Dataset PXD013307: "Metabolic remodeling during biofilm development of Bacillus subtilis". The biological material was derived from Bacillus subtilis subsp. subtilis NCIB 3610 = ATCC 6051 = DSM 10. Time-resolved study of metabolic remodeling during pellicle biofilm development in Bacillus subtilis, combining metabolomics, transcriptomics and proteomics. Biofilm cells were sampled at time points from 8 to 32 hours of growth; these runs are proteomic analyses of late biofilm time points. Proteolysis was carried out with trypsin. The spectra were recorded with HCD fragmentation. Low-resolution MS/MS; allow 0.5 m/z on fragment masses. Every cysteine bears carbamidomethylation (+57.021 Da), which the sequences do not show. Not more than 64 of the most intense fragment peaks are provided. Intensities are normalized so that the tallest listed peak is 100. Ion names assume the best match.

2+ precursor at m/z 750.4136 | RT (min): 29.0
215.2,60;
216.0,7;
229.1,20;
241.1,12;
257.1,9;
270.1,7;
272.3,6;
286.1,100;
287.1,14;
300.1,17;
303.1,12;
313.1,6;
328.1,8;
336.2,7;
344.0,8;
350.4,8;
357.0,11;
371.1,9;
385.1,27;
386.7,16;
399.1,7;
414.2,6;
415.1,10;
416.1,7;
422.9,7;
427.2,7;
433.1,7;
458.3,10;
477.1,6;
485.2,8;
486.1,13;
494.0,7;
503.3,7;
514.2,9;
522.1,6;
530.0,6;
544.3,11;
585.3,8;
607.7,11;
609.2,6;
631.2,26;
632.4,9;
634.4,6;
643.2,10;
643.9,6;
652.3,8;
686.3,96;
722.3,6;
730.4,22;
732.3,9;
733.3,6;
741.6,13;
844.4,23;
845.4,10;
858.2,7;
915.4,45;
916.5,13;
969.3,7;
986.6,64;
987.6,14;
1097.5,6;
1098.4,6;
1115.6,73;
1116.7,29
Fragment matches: b2 215.2, b3 286.1, y2 303.1, b4 385.1, y7++ 422.9, y8++ 458.3, a5 486.1, b5 514.2, y4 544.3, b6 585.3, y5 631.2, y5 13C 632.4, y6 730.4, precursor-H2O++ 741.6, y7 844.4, y7 13C 845.4, y8 915.4, y8 13C 916.5, y9 986.6, y9 13C 987.6, y10-H2O 1097.5, y10 1115.6, y10 13C 1116.7
Hits:
1. DVAVEAANVSQIRK	0.99
Modified residues: none
Molecular formula: C63H110N20O22
Calculated monoisotopic mass: 1498.8104 Da
Precursor mass error: +1.5 ppm
Residues whose order the peaks leave open: D1-V2, Q11-I12, R13-K14